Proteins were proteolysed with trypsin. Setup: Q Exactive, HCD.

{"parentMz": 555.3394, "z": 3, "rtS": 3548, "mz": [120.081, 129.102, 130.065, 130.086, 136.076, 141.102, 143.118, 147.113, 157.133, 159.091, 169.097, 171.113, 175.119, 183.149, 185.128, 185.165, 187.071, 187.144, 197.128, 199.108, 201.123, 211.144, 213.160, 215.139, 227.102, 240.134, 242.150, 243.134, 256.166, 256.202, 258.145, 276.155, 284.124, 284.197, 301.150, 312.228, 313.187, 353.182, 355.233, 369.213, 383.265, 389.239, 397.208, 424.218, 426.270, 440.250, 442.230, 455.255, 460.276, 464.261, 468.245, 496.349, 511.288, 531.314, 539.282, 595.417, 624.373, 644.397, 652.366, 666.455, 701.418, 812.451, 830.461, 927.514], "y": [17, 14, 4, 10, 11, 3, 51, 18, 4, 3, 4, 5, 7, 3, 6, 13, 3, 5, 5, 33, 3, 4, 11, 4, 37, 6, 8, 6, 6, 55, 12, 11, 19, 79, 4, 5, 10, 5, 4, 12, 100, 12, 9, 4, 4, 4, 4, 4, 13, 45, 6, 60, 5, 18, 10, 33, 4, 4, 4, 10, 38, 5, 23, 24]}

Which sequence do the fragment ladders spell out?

In neutral form, the 3+ precursor at m/z 555.3394 has a mass of 1662.996 Da.

Starting from water plus a proton (19.018), the y series reads from the C-terminus:
y1 147.113: +128.095 = K
y2 276.155: +129.042 = E
y3 389.239: +113.084 = L/I
y4 460.276: +71.037 = A
y5 531.314: +71.038 = A
y6 644.397: +113.083 = L/I
y7 701.418: +57.021 = G
y8 830.461: +129.043 = E
y9 927.514: +97.053 = P
Final y -> MH+: 736.49 = a gap of unknown composition

In the b series, reading runs from the N-terminus and begins at a proton (1.007):
b1 171.113: +170.106 = L/I with the terminal +57.02
b2 284.197: +113.084 = L/I
b3 383.265: +99.068 = V
b4 496.349: +113.084 = L/I
b5 595.417: +99.068 = V
b6 666.455: +71.038 = A

Joining the ladders at b 666.455 and y 927.514: 71.04 = A

Sequence matched: (cam)-ILVLVAAPEGIAALEK (theoretical mass 1662.992 Da). The ladders do not distinguish L from I.

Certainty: good
Peak identities:
  147.11 y1
  276.16 y2
  389.24 y3
  460.28 y4
  531.31 y5
  644.40 y6
  701.42 y7
  830.46 y8
  927.51 y9
  464.26 y9 2+
  171.11 b1
  284.20 b2
  383.27 b3
  496.35 b4
  595.42 b5
  666.46 b6
  129.10 y1-H2O
  130.09 y1-NH3
  258.15 y2-H2O
  812.45 y8-H2O
  455.26 y9-H2O 2+
  143.12 a1
  256.20 a2
  141.10 internal AP-CO
  157.13 internal IA-CO
  169.10 internal AP
  185.13 internal IA
  185.17 internal LV-CO
  187.07 internal EG
  199.11 internal PE-CO
  213.16 internal LV
  215.14 internal LE-CO
  227.10 internal PE
  240.13 internal AAP
  242.15 internal VAA
  243.13 internal LE
  256.17 internal IAA
  284.12 internal PEG
  312.23 internal VLV
  313.19 internal GIAA
  355.23 internal LVAA
  397.21 internal PEGI
  468.25 internal PEGIA
  539.28 internal PEGIAA